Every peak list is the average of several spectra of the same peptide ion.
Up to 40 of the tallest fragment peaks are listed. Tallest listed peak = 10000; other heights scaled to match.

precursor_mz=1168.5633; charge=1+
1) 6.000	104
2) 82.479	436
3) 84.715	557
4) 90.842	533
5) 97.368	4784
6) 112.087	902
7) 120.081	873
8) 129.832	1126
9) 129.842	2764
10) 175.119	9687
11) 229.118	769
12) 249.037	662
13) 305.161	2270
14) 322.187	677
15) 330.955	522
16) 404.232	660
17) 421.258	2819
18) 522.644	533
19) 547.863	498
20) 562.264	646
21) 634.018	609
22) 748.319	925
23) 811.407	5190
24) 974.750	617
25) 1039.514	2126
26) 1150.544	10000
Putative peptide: EVEGFGEVFR - near certain
Theoretical neutral mass: 1167.5560 Da | Cleavages seen: 7 of 9 | Source protein: Molybdenum cofactor biosynthesis protein B (moaB, P0AEZ9) | Residues: 98-107 | Taxon: Escherichia coli
Ions assigned:
1) 6.000	104 = ?
2) 82.479	436 = ?
3) 84.715	557 = ?
4) 90.842	533 = ?
5) 97.368	4784 = ?
6) 112.087	902 = immonium R-NH3
7) 120.081	873 = immonium F
8) 129.832	1126 = ?
9) 129.842	2764 = ?
10) 175.119	9687 = y1
11) 229.118	769 = b2
12) 249.037	662 = ?
13) 305.161	2270 = ?
14) 322.187	677 = y2
15) 330.955	522 = ?
16) 404.232	660 = ?
17) 421.258	2819 = y3
18) 522.644	533 = ?
19) 547.863	498 = ?
20) 562.264	646 = b5
21) 634.018	609 = ?
22) 748.319	925 = b7
23) 811.407	5190 = y7
24) 974.750	617 = ?
25) 1039.514	2126 = y9
26) 1150.544	10000 = prec-H2O

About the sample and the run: The sample was taken from Escherichia coli. Precursor fragmentation: HCD.